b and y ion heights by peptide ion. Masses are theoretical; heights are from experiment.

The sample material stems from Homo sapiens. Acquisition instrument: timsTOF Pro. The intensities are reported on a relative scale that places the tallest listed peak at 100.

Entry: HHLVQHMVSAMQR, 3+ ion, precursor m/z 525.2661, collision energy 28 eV
• 275.125[100%] <b2>
• 303.178[39%] <y2>
• 308.172[50%] <b5++>
• 376.701[43%] <b6++>
• 388.209[79%] <b3>
• 411.702[39%] <y7++>
• 434.218[20%] <y3>
• 442.221[35%] <b7++>
• 480.231[29%] <y8++>
• 487.278[45%] <b4>
• 505.255[29%] <y4>
• 535.272[34%] <b9++>
• 544.260[37%] <y9++>
• 570.790[45%] <b10++>
• 592.287[57%] <y5>
• 615.336[56%] <b5>
• 636.310[29%] <b11++>
• 650.337[32%] <y11++>
• 691.356[50%] <y6>
• 718.866[10%] <y12++>
• 752.395[28%] <b6>
• 822.396[35%] <y7>
• 959.455[15%] <y8>
• 1087.514[9%] <y9>

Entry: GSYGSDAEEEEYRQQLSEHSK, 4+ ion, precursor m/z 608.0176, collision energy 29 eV
• 234.145[41%] <y2>
• 308.124[41%] <b3>
• 350.685[71%] <y6++>
• 365.146[50%] <b4>
• 371.204[35%] <y3>
• 500.246[50%] <y4>
• 556.794[92%] <y9++>
• 567.205[43%] <b6>
• 587.278[54%] <y5>
• 638.242[47%] <b7>
• 638.326[45%] <y10++>
• 700.362[81%] <y6>
• 702.847[68%] <y11++>
• 767.284[42%] <b8>
• 767.368[76%] <y12++>
• 801.321[65%] <b14++>
• 831.890[45%] <y13++>
• 896.411[46%] <y14++>
• 931.929[56%] <y15++>
• 989.443[71%] <y16++>
• 1025.369[35%] <b10>
• 1061.470[100%] <y18++>

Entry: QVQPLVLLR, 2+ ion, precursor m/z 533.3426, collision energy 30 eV
• 288.203[44%] <y2>
• 401.287[91%] <y3>
• 500.355[36%] <y4>
• 613.440[24%] <y5>
• 710.492[100%] <y6>